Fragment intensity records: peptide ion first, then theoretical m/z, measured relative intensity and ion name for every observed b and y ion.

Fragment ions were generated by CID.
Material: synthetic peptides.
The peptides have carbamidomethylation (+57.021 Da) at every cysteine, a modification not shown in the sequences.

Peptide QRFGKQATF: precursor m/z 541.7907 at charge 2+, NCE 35
459.251 [100.00] <b8²⁺>, 617.352 [70.36] <b5>, 816.448 [61.52] <b7>, 745.410 [53.37] <b6>, 267.134 [48.88] <y2>, 489.257 [39.16] <b4>, 408.727 [36.16] <b7²⁺>, 399.711 [34.62] <y7²⁺>, 285.167 [33.57] <b2>, 798.414 [28.17] <y7>,
432.235 [18.47] <b3>, 466.230 [14.05] <y4>, 373.209 [13.51] <b6²⁺>, 166.086 [10.94] <y1>, 338.171 [7.32] <y3>, 309.180 [7.23] <b5²⁺>, 477.761 [5.61] <y8²⁺>, 651.346 [5.41] <y6>, 594.325 [4.61] <y5>, 917.495 [3.36] <b8>,
954.516 [1.32] <y8>, 326.177 [0.70] <y6²⁺>, 297.666 [0.38] <y5²⁺>, 245.132 [0.37] <b4²⁺>

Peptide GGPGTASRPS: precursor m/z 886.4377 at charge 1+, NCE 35
684.342 [100.00] <b8>, 781.395 [13.65] <b9>, 772.395 [11.90] <y8>, 829.416 [9.28] <y9>, 528.241 [8.06] <b7>, 517.273 [7.01] <y5>, 618.321 [4.07] <y6>, 441.209 [3.92] <b6>, 370.172 [2.90] <b5>, 675.342 [2.76] <y7>,
359.204 [0.86] <y3>, 446.236 [0.79] <y4>

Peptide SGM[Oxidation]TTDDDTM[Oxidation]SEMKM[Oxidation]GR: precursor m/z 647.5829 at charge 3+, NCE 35
825.326 [100.00] <y14²⁺>, 638.311 [69.97] <y5>, 774.802 [53.56] <y13²⁺>, 724.245 [51.32] <b7>, 724.279 [51.32] <y12²⁺>, 666.765 [13.93] <y11²⁺>, 609.218 [12.23] <b6>, 609.252 [12.23] <y10²⁺>, 898.844 [10.64] <y15²⁺>, 551.738 [8.36] <y9²⁺>,
393.144 [5.42] <b4>, 292.096 [4.86] <b3>, 507.271 [4.85] <y4>, 494.192 [3.28] <b5>, 501.214 [2.72] <y8²⁺>, 767.354 [2.25] <y6>, 839.272 [2.11] <b8>, 781.786 [1.54] <b14²⁺>, 319.659 [1.36] <y5²⁺>, 854.386 [0.94] <y7>,
927.355 [0.77] <y16²⁺>, 232.140 [0.75] <y2>, 384.181 [0.69] <y6²⁺>, 379.176 [0.65] <y3>, 1001.421 [0.62] <y8>, 1087.355 [0.46] <b10>, 855.304 [0.44] <b15²⁺>, 1102.469 [0.29] <y9>, 1332.523 [0.28] <y11>, 254.139 [0.21] <y4²⁺>,
1174.387 [0.09] <b11>

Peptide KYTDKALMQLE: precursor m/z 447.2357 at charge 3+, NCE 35
596.823 [100.00] <b10²⁺>, 540.281 [38.50] <b9²⁺>, 148.060 [12.95] <y1>, 476.252 [8.30] <b8²⁺>, 261.145 [7.46] <y2>, 410.732 [6.12] <b7²⁺>, 389.203 [4.43] <y3>, 520.244 [3.85] <y4>, 508.240 [3.32] <b4>, 606.302 [2.08] <y10²⁺>,
354.190 [1.51] <b6²⁺>, 393.213 [1.48] <b3>, 416.733 [0.81] <y7²⁺>, 524.771 [0.55] <y9²⁺>, 197.110 [0.42] <b3²⁺>, 292.166 [0.40] <b2>, 474.247 [0.35] <y8²⁺>, 951.497 [0.23] <b8>, 707.372 [0.22] <b6>, 820.456 [0.14] <b7>,
704.365 [0.05] <y6>, 947.487 [0.02] <y8>, 832.460 [0.01] <y7>

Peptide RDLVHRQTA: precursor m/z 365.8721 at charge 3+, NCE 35
306.664 [100.00] <y5²⁺>, 484.288 [78.32] <b4>, 385.219 [70.95] <b3>, 475.262 [59.01] <y4>, 612.321 [47.71] <y5>, 272.135 [45.45] <b2>, 412.741 [37.22] <y7²⁺>, 503.781 [30.61] <b8²⁺>, 453.257 [28.27] <b7²⁺>, 389.228 [22.55] <b6²⁺>,
311.177 [18.75] <b5²⁺>, 356.198 [7.91] <y6²⁺>, 191.103 [6.40] <y2>, 319.161 [2.99] <y3>, 470.254 [2.70] <y8²⁺>, 711.390 [1.67] <y6>, 621.347 [1.49] <b5>, 242.648 [0.67] <b4²⁺>, 824.474 [0.54] <y7>, 193.113 [0.41] <b3²⁺>,
238.135 [0.33] <y4²⁺>, 905.506 [0.06] <b7>

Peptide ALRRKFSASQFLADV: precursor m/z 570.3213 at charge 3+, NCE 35
738.925 [100.00] <b13²⁺>, 796.439 [71.65] <b14²⁺>, 703.407 [53.46] <b12²⁺>, 646.865 [23.03] <b11²⁺>, 233.113 [16.99] <y2>, 304.150 [4.98] <y3>, 417.234 [2.34] <y4>, 772.494 [2.09] <b6>, 509.301 [1.88] <b9²⁺>, 573.331 [1.74] <b10²⁺>,
465.785 [1.15] <b8²⁺>, 497.331 [0.73] <b4>, 185.128 [0.33] <b2>, 692.361 [0.32] <y6>, 341.230 [0.27] <b3>, 625.426 [0.27] <b5>, 313.216 [0.22] <b5²⁺>, 430.267 [0.22] <b7²⁺>, 779.393 [0.12] <y7>, 386.751 [0.12] <b6²⁺>,
850.430 [0.11] <y8>, 819.460 [0.10] <y14²⁺>, 249.169 [0.10] <b4²⁺>, 684.867 [0.09] <y12²⁺>, 171.118 [0.08] <b3²⁺>, 859.526 [0.07] <b7>, 937.463 [0.04] <y9>, 564.303 [0.02] <y5>, 930.563 [0.02] <b8>, 1084.531 [0.01] <y10>,
1212.626 [0.01] <y11>